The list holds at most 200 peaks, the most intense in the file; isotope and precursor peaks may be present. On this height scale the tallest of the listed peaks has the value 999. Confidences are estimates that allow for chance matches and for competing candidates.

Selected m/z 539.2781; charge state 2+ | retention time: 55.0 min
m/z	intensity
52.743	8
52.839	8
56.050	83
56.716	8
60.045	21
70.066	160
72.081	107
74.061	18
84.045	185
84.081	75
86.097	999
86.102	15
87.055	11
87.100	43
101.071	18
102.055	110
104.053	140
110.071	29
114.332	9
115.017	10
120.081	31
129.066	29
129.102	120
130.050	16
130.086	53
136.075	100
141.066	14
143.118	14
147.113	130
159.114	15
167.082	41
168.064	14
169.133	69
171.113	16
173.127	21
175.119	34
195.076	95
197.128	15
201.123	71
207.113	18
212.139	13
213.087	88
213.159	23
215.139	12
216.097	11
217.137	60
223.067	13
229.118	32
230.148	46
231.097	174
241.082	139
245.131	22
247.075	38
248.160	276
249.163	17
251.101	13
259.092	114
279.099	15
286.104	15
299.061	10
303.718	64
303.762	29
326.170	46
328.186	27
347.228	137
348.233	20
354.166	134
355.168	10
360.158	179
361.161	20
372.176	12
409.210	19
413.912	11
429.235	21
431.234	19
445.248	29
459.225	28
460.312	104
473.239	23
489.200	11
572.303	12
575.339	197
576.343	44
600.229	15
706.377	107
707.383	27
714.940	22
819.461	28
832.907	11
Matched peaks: 147.113 [y1 +K], 248.160 [y2 +T], 347.228 [y3 +V], 460.312 [y4 +I], 575.339 [y5 +D], 706.377 [y6 +M], 819.461 [y7 +L], 259.092 [b2 +EE], 372.176 [b3 +L], 129.102 [y1-H2O], 130.086 [y1-NH3], 230.148 [y2-H2O], 241.082 [b2-H2O], 354.166 [b3-H2O], 600.229 [b5-H2O], 102.055 [a1], 231.097 [a2], 173.127 [internal VT-CO], 201.123 [internal VT], 213.159 [internal IV], 217.137 [internal LM-CO], 229.118 [internal DI], 245.131 [internal LM], 247.075 [internal MD], 328.186 [internal DIV], 360.158 [internal LMD], 429.235 [internal DIVT], 459.225 [internal MDIV], 473.239 [internal LMDI], 489.200 [internal ELMD], 72.081 [imm V], 74.061 [imm T], 84.045 [imm E-H2O], 84.081 [imm K-NH3], 86.097 [imm L/I], 104.053 [imm M], 87.100 [imm L/I iso1], 249.163 [y2 iso1], 348.233 [y3 iso1], 355.168 [b3-H2O iso1], 361.161 [internal LMD iso1], 576.343 [y5 iso1], 707.383 [y6 iso1]
Proposed peptide: EELMDIVTK, 0.99
Calculated monoisotopic mass: 1076.5424 Da; Share of listed intensity explained: 75%

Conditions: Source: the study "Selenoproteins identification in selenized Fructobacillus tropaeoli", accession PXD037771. The sample was prepared from Fructobacillus tropaeoli. Experimental condition: strain: CRL 2034; material: cell-free extract; medium: MRSf; time: 24 h growth; extract: size-exclusion chromatography selenium peak fraction, trypsin digest. Proteins were proteolysed with trypsin. The peptide ions were fragmented by HCD; the mass spectrometer was Q Exactive HF.